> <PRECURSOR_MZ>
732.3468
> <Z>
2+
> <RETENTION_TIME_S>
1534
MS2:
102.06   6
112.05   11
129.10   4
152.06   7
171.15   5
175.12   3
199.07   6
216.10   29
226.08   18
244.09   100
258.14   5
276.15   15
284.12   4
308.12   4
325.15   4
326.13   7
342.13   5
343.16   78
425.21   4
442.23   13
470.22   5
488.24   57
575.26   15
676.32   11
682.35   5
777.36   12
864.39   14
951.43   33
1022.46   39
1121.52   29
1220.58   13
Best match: NEVVASSTTSPDEK - 0.99
Molecular formula: C59H98N16O27
Error: +0.2 ppm
Bonds covered: 10 of 13
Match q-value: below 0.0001
Source protein: RNA polymerase II subunit A C-terminal domain phosphatase (Fcp1, Q8MQY2)
Protein's organism: Drosophila melanogaster
Observed mass: 1462.679 Da
Stretches of unproven order: N1-E2, P11-D12, E13-K14
Annotated peaks:
276.15	y2
488.24	y4
575.26	y5
676.32	y6
777.36	y7
864.39	y8
951.43	y9
1022.46	y10
1121.52	y11
244.09	b2
343.16	b3
442.23	b4
129.10	y1-H2O
258.14	y2-H2O
470.22	y4-H2O
226.08	b2-H2O
325.15	b3-H2O
326.13	b3-NH3
425.21	b4-NH3
216.10	a2
342.13	internal PDE
102.06	E immonium

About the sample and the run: Sample species: Drosophila melanogaster. Proteins were digested with trypsin. Instrument: Q Exactive, HCD.